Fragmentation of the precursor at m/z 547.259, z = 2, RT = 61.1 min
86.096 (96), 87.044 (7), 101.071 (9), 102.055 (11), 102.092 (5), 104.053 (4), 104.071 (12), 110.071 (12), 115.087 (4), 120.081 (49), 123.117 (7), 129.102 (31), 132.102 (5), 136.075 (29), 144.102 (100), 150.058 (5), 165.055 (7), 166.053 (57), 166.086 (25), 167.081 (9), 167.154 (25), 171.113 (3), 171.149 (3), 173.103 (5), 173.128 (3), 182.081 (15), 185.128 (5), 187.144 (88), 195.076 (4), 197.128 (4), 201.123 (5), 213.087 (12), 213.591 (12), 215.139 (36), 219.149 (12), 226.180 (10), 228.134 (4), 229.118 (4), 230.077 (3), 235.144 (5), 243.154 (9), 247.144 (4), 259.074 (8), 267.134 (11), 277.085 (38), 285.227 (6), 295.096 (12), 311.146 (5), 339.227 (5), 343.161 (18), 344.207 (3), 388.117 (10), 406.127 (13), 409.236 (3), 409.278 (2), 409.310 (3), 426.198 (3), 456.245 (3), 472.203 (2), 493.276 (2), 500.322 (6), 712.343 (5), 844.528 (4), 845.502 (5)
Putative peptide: TIIDNIEEM[+15.9949]
Match confidence: 0.90
Mods: oxidation on M9 | Monoisotopic mass: 1092.5009 Da | Share of listed intensity explained: 41% | Bonds covered: 3 of 8 | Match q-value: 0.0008 | Observed mass: 1092.503 Da | Order not shown by the fragments: T1-I2, I3-E7
Ion assignments:
imm(L/I)	86.096
imm(E)	102.055
imm(M)	104.053
y1	166.053
a2	187.144
b2-H2O	197.128
b2	215.139
y2-H2O	277.085
y2	295.096
internal IDN	343.161
y3-H2O	406.127
internal IIDN	456.245
internal DNIE	472.203

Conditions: Species in the dataset: Homo sapiens and Human immunodeficiency virus 1. Conditions of this sample: strain: CD4.221-C*12:02; material: B lymphoblastoid cells; treatment: HIV-1 NL4-3 PolV472A infection; genotype: virus Pol V472A mutant; time: 3 days post infection; extract: HLA class I peptides (W6/32 immunoprecipitation); fraction: odd fraction pool. These peptides were analyzed without prior protease digestion. Instrument for these spectra: Q Exactive HF.